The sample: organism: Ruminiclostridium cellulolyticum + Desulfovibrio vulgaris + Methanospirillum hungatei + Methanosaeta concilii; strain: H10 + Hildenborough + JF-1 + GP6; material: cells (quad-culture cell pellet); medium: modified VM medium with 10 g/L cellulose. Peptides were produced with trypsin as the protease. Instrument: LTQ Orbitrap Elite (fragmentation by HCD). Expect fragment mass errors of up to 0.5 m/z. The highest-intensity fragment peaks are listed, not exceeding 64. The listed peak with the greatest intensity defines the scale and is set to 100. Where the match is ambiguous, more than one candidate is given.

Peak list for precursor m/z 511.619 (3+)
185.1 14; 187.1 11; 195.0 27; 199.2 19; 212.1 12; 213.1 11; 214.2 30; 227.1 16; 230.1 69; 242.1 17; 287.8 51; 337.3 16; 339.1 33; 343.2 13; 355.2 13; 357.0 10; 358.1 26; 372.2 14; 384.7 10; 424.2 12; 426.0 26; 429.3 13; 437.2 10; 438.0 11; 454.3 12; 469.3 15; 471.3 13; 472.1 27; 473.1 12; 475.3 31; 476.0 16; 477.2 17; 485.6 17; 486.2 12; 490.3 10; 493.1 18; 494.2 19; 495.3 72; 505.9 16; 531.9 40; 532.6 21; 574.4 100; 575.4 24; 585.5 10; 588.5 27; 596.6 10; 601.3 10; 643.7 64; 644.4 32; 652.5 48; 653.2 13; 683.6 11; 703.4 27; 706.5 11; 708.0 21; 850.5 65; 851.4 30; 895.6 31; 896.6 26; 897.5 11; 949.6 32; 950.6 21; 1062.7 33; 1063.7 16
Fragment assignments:
y4+ 477.2
y5+ 574.4
y5++ 287.8
y6+ 703.4
y7+ 850.5
y7++ 426.0
y8+ 949.6
y8++ 475.3
y9+ 1062.7
y9++ 531.9
y10++ 588.5
y11++ 652.5
b2+ 230.1
b3+ 358.1
b4+ 471.3
b6+ 683.6
b2-H2O+ 212.1
prec-H2O+++ 505.9
y5+ isotope 575.4
y7+ isotope 851.4
y8+ isotope 950.6
y9+ isotope 1063.7
Candidates, best first:
* TQQIIVFEPSKSR | 0.99
Modifications: none
Elemental formula: C68H113N19O21
Backbone bonds with an ion: 8 of 12
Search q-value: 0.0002
Protein: Peptidase C45 acyl-coenzyme A:6-aminopenicillanic acid acyl-transferase (Ccel_3232, B8I0W6)
Protein positions: 387-399
Observed mass: 1531.835 Da